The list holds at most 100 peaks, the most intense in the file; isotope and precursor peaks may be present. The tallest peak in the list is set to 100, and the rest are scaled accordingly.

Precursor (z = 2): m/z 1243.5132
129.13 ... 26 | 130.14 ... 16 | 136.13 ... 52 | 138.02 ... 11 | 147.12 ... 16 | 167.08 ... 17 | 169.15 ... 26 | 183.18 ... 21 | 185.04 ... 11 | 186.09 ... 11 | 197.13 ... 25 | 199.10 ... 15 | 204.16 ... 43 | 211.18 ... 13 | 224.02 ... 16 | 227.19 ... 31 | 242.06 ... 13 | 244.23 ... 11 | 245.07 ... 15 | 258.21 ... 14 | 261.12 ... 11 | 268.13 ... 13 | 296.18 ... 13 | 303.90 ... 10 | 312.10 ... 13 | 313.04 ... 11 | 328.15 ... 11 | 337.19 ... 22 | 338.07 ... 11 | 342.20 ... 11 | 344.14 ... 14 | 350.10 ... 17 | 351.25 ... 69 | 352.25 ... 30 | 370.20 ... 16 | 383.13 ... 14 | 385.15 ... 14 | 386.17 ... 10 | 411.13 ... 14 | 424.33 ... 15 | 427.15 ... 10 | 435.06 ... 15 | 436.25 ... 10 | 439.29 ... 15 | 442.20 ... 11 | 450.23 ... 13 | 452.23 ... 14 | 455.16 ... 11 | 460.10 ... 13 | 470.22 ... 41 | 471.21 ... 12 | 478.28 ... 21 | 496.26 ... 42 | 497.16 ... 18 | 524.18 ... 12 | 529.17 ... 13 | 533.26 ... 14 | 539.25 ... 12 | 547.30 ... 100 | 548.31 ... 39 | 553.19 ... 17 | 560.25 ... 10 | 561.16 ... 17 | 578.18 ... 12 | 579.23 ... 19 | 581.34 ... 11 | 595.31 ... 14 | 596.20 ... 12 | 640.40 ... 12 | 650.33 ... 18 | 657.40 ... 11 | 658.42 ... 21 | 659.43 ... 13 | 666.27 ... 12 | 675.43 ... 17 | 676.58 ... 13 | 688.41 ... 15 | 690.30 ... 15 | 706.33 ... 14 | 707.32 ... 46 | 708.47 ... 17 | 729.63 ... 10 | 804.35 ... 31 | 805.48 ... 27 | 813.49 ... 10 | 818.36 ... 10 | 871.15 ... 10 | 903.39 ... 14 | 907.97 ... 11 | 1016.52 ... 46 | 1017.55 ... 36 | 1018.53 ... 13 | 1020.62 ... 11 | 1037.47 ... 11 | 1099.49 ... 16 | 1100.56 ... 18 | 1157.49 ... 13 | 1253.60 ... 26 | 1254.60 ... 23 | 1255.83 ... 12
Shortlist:
1. EDSPLGS(ph)PGSQPGT(ph)PDEQPVFGK (0.45)
2. EDS(ph)PLGSPGSQPGT(ph)PDEQPVFGK (0.40)
The fragments leave the site open.
Taxon: Mus musculus
Precursor neutral mass: 2485.012 Da
What each peak is (top candidate):
m/z 147.12: y(1) +K
m/z 204.16: y(2) +G
m/z 351.25: y(3) +F
m/z 450.23: y(4) +V
m/z 547.30: y(5) +P
m/z 675.43: y(6) +Q
m/z 804.35: y(7) +E
m/z 1016.52: y(9) +PD
m/z 1254.60: y(11) +GT(ph)
m/z 245.07: b(2) +ED
m/z 129.13: y(1)-H2O
m/z 657.40: y(6)-H2O
m/z 1099.49: y(10)-H3PO4
m/z 1253.60: y(12)-H3PO4
m/z 411.13: b(4)-H2O
m/z 524.18: b(5)-H2O
m/z 581.34: b(6)-H2O
m/z 1037.47: b(11)-H3PO4
m/z 548.31: y(5) M+1
m/z 1017.55: y(9) M+1

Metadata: Sample species: Mus musculus. MS instrument: Orbitrap Fusion Lumos. MS2 resolution: low (0.5 m/z tolerance).